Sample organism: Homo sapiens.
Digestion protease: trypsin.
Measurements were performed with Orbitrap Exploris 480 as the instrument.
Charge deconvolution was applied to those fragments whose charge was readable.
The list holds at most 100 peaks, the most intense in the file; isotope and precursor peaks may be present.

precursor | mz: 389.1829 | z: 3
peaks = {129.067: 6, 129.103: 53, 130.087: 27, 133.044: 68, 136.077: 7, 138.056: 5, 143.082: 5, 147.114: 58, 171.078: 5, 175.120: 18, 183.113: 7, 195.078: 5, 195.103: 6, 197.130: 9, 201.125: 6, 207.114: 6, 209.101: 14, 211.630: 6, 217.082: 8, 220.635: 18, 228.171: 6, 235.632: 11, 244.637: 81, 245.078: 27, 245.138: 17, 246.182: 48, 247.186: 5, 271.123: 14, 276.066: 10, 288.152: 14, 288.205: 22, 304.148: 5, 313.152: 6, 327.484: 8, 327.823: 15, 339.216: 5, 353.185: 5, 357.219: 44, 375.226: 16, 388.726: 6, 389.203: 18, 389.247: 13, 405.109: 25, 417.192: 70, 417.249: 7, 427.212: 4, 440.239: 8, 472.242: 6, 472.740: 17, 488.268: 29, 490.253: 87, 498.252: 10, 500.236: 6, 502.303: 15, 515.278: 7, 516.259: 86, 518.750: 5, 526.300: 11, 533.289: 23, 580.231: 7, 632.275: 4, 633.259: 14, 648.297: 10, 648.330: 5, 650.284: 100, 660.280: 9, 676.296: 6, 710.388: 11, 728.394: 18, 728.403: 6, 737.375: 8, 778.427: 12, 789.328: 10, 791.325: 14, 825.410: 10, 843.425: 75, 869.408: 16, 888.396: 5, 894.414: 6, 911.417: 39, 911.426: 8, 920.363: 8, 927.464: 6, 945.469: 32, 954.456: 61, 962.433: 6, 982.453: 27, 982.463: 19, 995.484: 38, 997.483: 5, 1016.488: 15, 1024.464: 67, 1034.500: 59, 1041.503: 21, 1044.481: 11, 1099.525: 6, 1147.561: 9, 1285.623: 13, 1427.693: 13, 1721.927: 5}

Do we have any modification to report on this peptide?
Yes, the peptide has carbamidomethylation on C5.

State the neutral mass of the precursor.
1164.527 Da [(m/z − 1.00728) × 3].

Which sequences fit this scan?
MREVC(cam)DEVK (99%)

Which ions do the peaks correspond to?
129.103 = y(1)-H2O; 130.087 = y(1)-NH3; 133.044 = C(cam) immonium; 147.114 = y(1); 209.101 = b(3)(2+); 228.171 = y(2)-H2O; 246.182 = y(2); 247.186 = y(2)+i; 271.123 = b(2)-NH3; 288.152 = b(2); 357.219 = y(3)-H2O; 375.226 = y(3); 405.109 = int C(cam)DE; 417.192 = b(3); 472.242 = y(4)-H2O; 488.268 = a(4); 490.253 = y(4); 498.252 = b(4)-H2O; 516.259 = b(4); 632.275 = y(5)-H2O; 633.259 = y(5)-NH3; 648.297 = a(5); 650.284 = y(5); 676.296 = b(5); 791.325 = b(6); 920.363 = b(7); 1016.488 = y(8)-H2O; 1034.500 = y(8)

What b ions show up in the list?
b2, b3, b4, b5, b6 and b7.

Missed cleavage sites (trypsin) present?
The peptide has 1, after R2.

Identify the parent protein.
Serine hydroxymethyltransferase, mitochondrial (SHMT2, P34897), residues 237 to 245.